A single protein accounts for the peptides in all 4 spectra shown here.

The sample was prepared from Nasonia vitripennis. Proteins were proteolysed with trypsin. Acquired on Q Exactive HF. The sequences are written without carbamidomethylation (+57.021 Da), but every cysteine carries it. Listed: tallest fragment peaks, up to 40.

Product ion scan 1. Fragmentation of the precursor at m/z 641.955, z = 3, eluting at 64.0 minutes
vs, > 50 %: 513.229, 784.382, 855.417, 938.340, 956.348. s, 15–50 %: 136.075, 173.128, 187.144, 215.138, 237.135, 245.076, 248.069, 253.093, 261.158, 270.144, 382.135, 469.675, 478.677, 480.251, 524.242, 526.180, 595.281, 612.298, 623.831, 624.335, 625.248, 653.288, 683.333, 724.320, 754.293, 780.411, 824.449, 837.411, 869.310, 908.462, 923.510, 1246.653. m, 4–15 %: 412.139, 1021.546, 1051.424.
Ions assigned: 513.23 -> y(4), 612.30 -> y(5), 683.33 -> y(6), 784.38 -> y(7), 855.42 -> y(8), 412.14 -> b(3), 526.18 -> b(4), 625.25 -> b(5), 754.29 -> b(6), 869.31 -> b(7), 956.35 -> b(8), 478.68 -> b(8)^2+, 837.41 -> y(8)-18, 938.34 -> b(8)-18, 469.68 -> b(8)-18^2+, 1051.42 -> b(9)-18, 237.14 -> int VH, 245.08 -> int ED, 253.09 -> int HD, 382.14 -> int HDE
Hits: {"NCHNVEDSIATAVHDEI": 0.99}

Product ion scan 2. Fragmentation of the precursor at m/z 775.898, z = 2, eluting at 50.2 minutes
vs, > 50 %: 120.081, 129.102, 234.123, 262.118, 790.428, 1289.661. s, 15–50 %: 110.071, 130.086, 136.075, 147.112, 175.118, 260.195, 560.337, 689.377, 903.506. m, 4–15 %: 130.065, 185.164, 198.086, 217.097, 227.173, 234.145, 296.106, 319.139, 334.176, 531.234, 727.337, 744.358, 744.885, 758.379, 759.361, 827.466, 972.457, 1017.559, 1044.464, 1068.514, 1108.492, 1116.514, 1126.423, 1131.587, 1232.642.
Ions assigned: 147.11 -> y(1), 260.20 -> y(2), 560.34 -> y(5), 689.38 -> y(6), 790.43 -> y(7), 903.51 -> y(8), 1017.56 -> y(9), 1131.59 -> y(10), 1232.64 -> y(11), 1289.66 -> y(12), 262.12 -> b(2), 319.14 -> b(3), 129.10 -> y(1)-18, 130.09 -> y(1)-17, 234.12 -> a(2), 120.08 -> immonium F
Hits: {"NFGTNNITESNVIK": 0.99}

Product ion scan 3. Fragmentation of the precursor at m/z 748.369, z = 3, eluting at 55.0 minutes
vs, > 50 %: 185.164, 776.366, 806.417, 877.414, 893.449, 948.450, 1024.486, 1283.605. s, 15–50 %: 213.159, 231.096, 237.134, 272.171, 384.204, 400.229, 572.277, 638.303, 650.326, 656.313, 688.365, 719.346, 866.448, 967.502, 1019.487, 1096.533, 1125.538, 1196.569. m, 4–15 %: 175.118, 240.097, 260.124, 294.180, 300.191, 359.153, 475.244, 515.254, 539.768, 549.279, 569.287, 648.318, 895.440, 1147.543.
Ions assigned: 175.12 -> y(1), 272.17 -> y(2), 400.23 -> y(3), 515.25 -> y(4), 572.28 -> y(5), 719.35 -> y(6), 776.37 -> y(7), 877.41 -> y(8), 948.45 -> y(9), 1019.49 -> y(10), 1147.54 -> y(11), 237.13 -> b(2), 384.20 -> b(3), 569.29 -> b(6), 656.31 -> b(7), 866.45 -> b(9), 967.50 -> b(10), 1096.53 -> b(11), 648.32 -> b(13)^2+, 638.30 -> b(7)-18, 475.24 -> b(10)-18^2+, 539.77 -> b(11)-18^2+, 231.10 -> int TE, 359.15 -> int TEQ
Hits: {"VHFAGGSPLTEQAATGFGDQPR": 0.99}

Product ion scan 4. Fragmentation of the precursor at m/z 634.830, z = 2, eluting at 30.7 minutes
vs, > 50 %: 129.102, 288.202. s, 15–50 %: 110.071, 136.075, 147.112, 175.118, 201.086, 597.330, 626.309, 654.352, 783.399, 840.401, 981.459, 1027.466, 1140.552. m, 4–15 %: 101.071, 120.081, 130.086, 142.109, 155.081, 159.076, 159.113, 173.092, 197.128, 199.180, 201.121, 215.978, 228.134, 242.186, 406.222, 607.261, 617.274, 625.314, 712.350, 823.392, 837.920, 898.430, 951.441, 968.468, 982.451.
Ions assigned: 175.12 -> y(1), 288.20 -> y(2), 597.33 -> y(5), 654.35 -> y(6), 783.40 -> y(7), 898.43 -> y(8), 1027.47 -> y(9), 1140.55 -> y(10), 242.19 -> b(2), 981.46 -> b(9), 626.31 -> p-17^2+, 155.08 -> int GP
Hits: {"KLEDEGPPDLR": 0.99}

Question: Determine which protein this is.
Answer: Motile sperm domain-containing protein 2 (A0A7M6UF45).

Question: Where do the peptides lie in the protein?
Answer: KLEDEGPPDLR (19-29), NFGTNNITESNVIK (73-86), VHFAGGSPLTEQAATGFGDQPR (258-279), NCHNVEDSIATAVHDEI (484-500).

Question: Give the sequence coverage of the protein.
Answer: 13% of the protein: 64 of 500 residues.